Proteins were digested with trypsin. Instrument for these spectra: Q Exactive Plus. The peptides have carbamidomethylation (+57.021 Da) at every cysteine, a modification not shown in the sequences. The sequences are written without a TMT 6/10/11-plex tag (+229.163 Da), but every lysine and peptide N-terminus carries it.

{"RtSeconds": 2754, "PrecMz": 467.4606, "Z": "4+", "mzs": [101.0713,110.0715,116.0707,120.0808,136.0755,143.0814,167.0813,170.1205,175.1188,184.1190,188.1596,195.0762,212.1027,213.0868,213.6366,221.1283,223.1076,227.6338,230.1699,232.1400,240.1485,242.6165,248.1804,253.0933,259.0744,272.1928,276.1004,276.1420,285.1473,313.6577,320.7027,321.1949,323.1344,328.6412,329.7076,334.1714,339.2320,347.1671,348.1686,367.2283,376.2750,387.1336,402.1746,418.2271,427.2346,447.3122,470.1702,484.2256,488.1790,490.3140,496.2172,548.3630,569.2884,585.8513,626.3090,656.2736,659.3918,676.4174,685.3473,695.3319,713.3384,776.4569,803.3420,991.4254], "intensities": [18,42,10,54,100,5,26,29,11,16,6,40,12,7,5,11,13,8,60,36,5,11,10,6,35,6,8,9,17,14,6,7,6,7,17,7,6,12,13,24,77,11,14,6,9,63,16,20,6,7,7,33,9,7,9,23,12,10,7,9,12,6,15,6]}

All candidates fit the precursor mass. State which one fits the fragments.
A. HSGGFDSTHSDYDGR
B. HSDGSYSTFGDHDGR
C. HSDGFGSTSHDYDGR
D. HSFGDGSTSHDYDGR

B (HSDGSYSTFGDHDGR). The b and y ions that match come to 6 for A, 19 for B, 10 for C and 6 for D.

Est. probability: 0.99
Interpreted peaks: 110.0715: imm H, 120.0808: imm F, 136.0755: imm Y, 175.1188: y1, 184.1190: b1^2, 227.6338: b2^2, 230.1699: intact tag, 232.1400: y2, 242.6165: y4^2, 253.0933: DH internal, 276.1420: b3-18^2, 285.1473: b3^2, 313.6577: b4^2, 328.6412: y6^2, 339.2320: a1, 347.1671: y3, 348.1686: b5-18^2, 367.2283: b1, 402.1746: y7^2, 484.2256: y4, 496.2172: y9^2, 569.2884: b3, 626.3090: b4, 656.2736: y6, 685.3473: a5, 695.3319: b5-18, 713.3384: b5, 803.3420: y7, 991.4254: y9